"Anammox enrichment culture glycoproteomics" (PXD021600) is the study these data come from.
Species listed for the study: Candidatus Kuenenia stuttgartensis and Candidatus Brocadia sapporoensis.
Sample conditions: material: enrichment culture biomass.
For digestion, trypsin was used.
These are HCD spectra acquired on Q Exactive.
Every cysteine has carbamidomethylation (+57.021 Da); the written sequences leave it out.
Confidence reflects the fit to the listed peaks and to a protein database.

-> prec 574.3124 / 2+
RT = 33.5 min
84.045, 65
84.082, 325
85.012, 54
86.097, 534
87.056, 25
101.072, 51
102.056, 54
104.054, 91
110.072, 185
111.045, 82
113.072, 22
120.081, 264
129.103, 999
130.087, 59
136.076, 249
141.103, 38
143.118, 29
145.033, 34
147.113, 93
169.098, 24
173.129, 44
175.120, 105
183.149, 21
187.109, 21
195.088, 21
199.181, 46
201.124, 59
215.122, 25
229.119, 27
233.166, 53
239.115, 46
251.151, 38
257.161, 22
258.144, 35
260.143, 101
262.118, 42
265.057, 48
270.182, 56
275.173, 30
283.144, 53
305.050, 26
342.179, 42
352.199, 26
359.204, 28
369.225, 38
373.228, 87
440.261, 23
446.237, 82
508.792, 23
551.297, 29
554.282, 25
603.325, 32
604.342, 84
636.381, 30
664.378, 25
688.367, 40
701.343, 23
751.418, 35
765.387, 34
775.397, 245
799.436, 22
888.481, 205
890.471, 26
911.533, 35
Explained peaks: 175.120: y1; 359.204: y3; 446.237: y4; 688.367: y6; 775.397: y7; 888.481: y8; 508.792: y9++; 260.143: b2; 373.228: b3; 342.179: y3-NH3; 84.045: immonium E-H2O; 84.082: immonium K-NH3; 86.097: immonium L/I; 102.056: immonium E; 104.054: immonium M
Ranking:
  MKISIESPSR [99%]
PTMs: none; Chemical formula: C48H86N14O16S; Theoretical neutral mass: 1146.6067 Da; Precursor error: +3.1 ppm; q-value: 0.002; Order not shown by the fragments: I5-E6, P8-S9